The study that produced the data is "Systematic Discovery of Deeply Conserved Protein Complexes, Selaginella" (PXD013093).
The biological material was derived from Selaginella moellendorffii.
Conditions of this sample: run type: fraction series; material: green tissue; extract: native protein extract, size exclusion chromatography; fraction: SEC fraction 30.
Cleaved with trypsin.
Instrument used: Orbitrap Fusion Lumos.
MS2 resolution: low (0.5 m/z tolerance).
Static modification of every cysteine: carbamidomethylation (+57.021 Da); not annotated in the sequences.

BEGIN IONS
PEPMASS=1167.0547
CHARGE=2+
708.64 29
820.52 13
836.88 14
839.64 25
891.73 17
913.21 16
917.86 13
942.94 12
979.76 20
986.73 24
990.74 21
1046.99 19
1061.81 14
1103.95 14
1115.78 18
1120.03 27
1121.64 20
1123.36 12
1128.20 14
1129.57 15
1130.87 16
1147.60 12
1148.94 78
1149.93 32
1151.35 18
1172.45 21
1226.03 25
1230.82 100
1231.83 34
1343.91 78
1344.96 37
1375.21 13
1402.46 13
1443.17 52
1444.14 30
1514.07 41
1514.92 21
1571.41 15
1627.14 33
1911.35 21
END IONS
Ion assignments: 708.64 -> y6+; 839.64 -> y7+; 986.73 -> y8+; 1115.78 -> y9+; 1230.82 -> y10+; 1343.91 -> y11+; 1443.17 -> y12+; 1514.07 -> y13+; 1627.14 -> y14+; 820.52 -> b7+; 891.73 -> b8+; 990.74 -> b9+; 1103.95 -> b10+; 1231.83 -> y10+ isotope; 1344.96 -> y11+ isotope; 1444.14 -> y12+ isotope; 1514.92 -> y13+ isotope
Sequences that fit:
  LEGEDYLAVIDEFMEGVFTR 99%
Modified residues: none | Molecular formula: C105H157N23O35S | Calculated monoisotopic mass: 2332.0933 Da | Explained intensity: 56% | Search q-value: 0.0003 | Residues whose order the peaks leave open: L1-Y6, E15-R20